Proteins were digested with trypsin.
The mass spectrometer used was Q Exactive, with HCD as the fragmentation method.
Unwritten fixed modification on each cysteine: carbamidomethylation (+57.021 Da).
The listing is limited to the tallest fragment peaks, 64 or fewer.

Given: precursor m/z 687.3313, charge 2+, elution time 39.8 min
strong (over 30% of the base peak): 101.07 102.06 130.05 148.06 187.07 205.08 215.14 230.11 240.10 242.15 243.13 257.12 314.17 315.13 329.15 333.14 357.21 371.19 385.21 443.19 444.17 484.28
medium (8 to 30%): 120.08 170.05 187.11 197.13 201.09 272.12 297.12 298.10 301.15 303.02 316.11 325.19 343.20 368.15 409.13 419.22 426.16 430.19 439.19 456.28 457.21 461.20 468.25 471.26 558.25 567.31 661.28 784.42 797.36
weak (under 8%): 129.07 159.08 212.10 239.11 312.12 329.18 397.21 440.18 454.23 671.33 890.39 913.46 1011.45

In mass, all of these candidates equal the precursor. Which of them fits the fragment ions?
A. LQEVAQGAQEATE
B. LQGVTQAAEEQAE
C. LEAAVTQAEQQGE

Candidate C, LEAAVTQAEQQGE. Ion matches (b and y): 3 for A, 2 for B and 12 for C.

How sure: very high
Fragment annotation: immonium Q 101.07, immonium E 102.06, y1-H2O 130.05, y1 148.06, y2-H2O 187.07, internal EA 201.09, y2 205.08, internal TQ-H2O 212.10, a2 215.14, internal TQ 230.11, internal AAV 242.15, b2 243.13, internal QQ 257.12, internal EAA 272.12, internal TQA 301.15, b3 314.17, y3-H2O 315.13, y3-NH3 316.11, internal QAE 329.15, internal VTQ 329.18, y3 333.14, internal AAVT 343.20, a4 357.21, internal EAAV 371.19, b4 385.21, internal TQAE 430.19, y4-H2O 443.19, y4-NH3 444.17, a5 456.28, internal QAEQ 457.21, y4 461.20, b5 484.28, b6-H2O 567.31, y6 661.28, b8 784.42, y8 890.39, b9 913.46